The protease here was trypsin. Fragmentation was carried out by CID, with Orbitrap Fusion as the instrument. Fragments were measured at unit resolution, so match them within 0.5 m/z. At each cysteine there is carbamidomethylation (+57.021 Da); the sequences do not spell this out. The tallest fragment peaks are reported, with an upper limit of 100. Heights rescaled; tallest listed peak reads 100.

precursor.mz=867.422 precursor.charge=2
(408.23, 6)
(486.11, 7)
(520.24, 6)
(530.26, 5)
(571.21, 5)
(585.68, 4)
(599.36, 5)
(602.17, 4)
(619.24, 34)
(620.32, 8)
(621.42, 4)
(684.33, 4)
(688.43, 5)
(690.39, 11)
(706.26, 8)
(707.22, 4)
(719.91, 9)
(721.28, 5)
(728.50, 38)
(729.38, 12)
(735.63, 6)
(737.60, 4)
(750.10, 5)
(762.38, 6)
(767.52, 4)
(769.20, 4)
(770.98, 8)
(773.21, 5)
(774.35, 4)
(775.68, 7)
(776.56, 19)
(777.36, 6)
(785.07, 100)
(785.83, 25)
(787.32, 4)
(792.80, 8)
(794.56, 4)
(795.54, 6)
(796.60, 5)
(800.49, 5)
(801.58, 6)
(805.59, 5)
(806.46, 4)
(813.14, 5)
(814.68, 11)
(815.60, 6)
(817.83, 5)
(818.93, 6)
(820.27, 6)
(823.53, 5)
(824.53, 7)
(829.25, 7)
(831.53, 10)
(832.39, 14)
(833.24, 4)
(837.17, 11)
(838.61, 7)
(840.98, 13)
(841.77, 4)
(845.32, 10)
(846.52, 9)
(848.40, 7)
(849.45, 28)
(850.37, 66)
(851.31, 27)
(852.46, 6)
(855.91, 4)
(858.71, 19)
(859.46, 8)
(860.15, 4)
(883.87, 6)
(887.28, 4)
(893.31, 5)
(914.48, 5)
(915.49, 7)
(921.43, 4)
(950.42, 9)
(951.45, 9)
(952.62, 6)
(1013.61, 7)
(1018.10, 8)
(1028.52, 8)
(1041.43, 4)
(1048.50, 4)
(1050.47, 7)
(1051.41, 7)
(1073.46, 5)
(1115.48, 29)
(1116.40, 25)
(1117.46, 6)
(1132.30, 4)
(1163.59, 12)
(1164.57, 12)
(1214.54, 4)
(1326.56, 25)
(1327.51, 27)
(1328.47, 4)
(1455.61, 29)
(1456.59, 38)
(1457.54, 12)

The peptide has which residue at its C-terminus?
Phenylalanine (F).

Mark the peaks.
408.23 [y(3)]; 571.21 [y(4)]; 684.33 [y(5)]; 914.48 [y(7)]; 1028.52 [y(8)]; 1115.48 [y(9)]; 1214.54 [y(10)]; 520.24 [b(4)]; 619.24 [b(5)]; 706.26 [b(6)]; 820.27 [b(7)]; 921.43 [b(8)]; 1050.47 [b(9)]; 1163.59 [b(10)]; 1326.56 [b(11)]; 1455.61 [b(12)]; 602.17 [b(5)-NH3]; 858.71 [prec-H2O++]; 620.32 [b(5) M+1]; 707.22 [b(6) M+1]; 1116.40 [y(9) M+1]

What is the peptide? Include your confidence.
DLYQVSNTELYEIF
ID confidence: 99%

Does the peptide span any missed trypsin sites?
Missed cleavages: none.

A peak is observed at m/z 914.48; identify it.
m/z 914.48 is identified as y(7), representing the last 7 residues (TELYEIF), charge 1+.

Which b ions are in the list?
b4, b5, b6, b7, b8, b9, b10, b11 and b12.